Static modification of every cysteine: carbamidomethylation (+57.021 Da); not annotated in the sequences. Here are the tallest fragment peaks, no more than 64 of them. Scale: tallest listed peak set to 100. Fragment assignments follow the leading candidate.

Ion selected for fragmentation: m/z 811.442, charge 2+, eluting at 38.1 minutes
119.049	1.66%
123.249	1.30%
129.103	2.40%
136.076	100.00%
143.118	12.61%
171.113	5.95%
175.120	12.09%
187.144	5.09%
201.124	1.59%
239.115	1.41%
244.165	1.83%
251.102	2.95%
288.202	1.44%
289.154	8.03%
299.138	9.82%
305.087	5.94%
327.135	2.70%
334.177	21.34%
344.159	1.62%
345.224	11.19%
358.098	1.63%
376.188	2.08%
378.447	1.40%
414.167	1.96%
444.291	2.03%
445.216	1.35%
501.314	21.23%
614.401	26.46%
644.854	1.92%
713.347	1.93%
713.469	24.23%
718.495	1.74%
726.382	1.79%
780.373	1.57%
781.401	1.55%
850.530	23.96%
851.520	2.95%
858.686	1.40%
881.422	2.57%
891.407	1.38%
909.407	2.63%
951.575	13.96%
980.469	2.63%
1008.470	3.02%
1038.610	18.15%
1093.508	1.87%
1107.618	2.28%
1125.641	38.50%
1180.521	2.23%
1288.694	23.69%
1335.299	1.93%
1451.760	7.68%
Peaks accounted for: 175.120 = y1 +R | 288.202 = y2 +L | 345.224 = y3 +G | 444.291 = y4 +V | 501.314 = y5 +G | 614.401 = y6 +I | 713.469 = y7 +V | 850.530 = y8 +H | 951.575 = y9 +T | 1038.610 = y10 +S | 1125.641 = y11 +S | 1288.694 = y12 +Y | 644.854 = y12++ | 1451.760 = y13 +Y | 726.382 = y13++ | 171.113 = b2 +GL | 334.177 = b3 +Y | 909.407 = b8 | 1008.470 = b9 +V | 1107.618 = y11-H2O | 891.407 = b8-H2O | 143.118 = a2 | 239.115 = int(TH) | 251.102 = int(YS) | 299.138 = int(YY-CO) | 327.135 = int(YY) | 414.167 = int(YYS) | 136.076 = imm. Y
Possible identities:
1) GLYYSSTHVIGVGLR [99%]
PTMs: none; Elemental formula: C74H116N20O21; Calculated mass: 1620.8624 Da; Protein: Amine oxidase domain-containing protein (SMACR_02507, A0A8S8ZV60); Residues: 287-301; Species: Sordaria macrospora; Neutral mass: 1620.869 Da

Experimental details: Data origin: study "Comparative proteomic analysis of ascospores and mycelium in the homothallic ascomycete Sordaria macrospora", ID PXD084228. Sample organism: Sordaria macrospora. The peptides result from digestion with trypsin. Instrument: Q Exactive HF, HCD.